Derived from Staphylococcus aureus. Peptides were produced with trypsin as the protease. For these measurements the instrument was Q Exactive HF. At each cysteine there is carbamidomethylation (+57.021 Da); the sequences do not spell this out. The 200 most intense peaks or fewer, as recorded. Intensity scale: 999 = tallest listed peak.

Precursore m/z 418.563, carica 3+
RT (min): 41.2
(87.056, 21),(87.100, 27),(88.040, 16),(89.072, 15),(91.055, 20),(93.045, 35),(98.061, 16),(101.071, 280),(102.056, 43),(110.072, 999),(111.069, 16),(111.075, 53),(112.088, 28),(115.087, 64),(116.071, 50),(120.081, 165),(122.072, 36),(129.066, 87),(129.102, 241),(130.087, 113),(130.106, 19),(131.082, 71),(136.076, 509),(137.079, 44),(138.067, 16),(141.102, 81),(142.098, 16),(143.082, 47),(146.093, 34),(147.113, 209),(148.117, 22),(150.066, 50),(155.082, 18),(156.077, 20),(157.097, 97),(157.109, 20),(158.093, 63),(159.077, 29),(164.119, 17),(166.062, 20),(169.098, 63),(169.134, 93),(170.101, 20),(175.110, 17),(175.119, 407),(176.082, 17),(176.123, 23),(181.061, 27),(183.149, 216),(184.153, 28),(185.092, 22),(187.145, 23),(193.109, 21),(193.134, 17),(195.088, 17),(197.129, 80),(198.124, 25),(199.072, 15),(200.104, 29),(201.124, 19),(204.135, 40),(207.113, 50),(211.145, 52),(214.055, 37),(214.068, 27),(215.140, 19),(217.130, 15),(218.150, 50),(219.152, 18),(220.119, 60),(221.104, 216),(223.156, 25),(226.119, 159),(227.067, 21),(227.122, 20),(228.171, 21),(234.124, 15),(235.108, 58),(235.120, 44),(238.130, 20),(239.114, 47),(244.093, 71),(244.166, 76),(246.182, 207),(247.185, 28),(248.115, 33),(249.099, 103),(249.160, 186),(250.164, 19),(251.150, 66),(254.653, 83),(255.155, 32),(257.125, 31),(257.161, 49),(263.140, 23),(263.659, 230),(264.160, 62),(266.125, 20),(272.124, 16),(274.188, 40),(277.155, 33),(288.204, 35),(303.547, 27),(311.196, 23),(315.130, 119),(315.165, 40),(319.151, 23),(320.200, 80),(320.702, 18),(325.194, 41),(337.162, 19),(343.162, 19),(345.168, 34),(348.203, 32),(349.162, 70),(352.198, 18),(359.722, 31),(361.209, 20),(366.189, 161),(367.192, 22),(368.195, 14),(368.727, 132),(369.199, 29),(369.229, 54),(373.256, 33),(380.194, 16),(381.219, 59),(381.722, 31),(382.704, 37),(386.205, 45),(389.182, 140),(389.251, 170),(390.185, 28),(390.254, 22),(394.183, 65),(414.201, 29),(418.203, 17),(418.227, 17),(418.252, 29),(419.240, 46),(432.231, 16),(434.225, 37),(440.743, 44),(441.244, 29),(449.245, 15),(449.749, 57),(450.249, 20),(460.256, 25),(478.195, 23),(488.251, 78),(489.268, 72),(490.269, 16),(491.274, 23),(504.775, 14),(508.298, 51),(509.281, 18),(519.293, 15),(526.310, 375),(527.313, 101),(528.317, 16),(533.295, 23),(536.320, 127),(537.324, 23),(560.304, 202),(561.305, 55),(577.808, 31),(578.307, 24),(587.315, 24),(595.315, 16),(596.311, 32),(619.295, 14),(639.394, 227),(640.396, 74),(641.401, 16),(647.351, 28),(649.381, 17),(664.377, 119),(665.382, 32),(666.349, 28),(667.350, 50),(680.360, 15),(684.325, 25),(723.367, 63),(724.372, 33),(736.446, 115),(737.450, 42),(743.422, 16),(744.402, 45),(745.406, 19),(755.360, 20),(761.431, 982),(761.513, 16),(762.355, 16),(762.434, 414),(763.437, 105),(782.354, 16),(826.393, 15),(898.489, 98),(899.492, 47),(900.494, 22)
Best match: VGAQHPQYVVR
Assignment confidence: confident
Mods: none
Bond coverage: 9 of 10
Peak labels:
  101.071 immonium Q
  110.072 immonium H
  111.075 immonium H isotope
  112.088 immonium R-NH3
  129.102 a2
  130.106 a2 isotope
  136.076 immonium Y
  137.079 immonium Y isotope
  157.097 b2
  157.109 y1-H2O
  158.093 y1-NH3
  175.119 y1
  176.123 y1 isotope
  257.125 GAQ internal
  257.161 y2-NH3
  274.188 y2
  337.162 AQH internal
  373.256 y3
  381.219 y6^2+
  381.722 y6^2+ isotope
  389.182 PQY internal
  390.185 PQY internal isotope
  394.183 GAQH internal
  449.749 y7^2+
  450.249 y7^2+ isotope
  488.251 PQYV internal
  490.269 QYVV internal
  519.293 y4-NH3
  536.320 y4
  537.324 y4 isotope
  577.808 y10^2+
  578.307 y10^2+ isotope
  587.315 PQYVV internal
  647.351 y5-NH3
  664.377 y5
  665.382 y5 isotope
  744.402 y6-NH3
  745.406 y6-NH3 isotope
  761.431 y6
  762.434 y6 isotope
  763.437 y6 2nd isotope
  898.489 y7
  899.492 y7 isotope
  900.494 y7 2nd isotope